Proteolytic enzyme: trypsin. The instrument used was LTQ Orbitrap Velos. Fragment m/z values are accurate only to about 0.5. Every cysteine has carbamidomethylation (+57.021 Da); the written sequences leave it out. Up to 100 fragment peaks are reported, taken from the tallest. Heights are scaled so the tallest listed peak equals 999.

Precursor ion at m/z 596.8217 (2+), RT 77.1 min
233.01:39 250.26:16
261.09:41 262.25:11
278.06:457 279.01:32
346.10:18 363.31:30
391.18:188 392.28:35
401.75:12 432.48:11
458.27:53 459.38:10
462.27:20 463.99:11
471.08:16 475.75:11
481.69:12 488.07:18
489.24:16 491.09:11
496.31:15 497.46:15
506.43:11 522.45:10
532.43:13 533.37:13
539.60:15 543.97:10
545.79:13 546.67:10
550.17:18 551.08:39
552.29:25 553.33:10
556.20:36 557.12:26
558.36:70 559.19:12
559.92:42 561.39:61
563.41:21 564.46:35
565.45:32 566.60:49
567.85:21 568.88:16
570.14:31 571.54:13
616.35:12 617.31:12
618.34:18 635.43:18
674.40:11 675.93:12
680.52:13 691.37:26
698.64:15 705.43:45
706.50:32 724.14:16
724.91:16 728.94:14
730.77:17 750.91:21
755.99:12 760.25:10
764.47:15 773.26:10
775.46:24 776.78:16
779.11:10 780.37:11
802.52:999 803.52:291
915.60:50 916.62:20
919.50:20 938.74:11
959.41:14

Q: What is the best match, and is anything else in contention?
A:
1. YNIPFPQVSK [0.99]

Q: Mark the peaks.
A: {"802.52": "y7", "278.06": "b2", "803.52": "y7 iso1", "391.18": "b3", "558.36": "y5", "458.27": "y8++", "915.60": "y8", "705.43": "y6", "261.09": "b2-NH3", "392.28": "b3 iso1", "363.31": "a3", "916.62": "y8 iso1", "559.19": "y5 iso1"}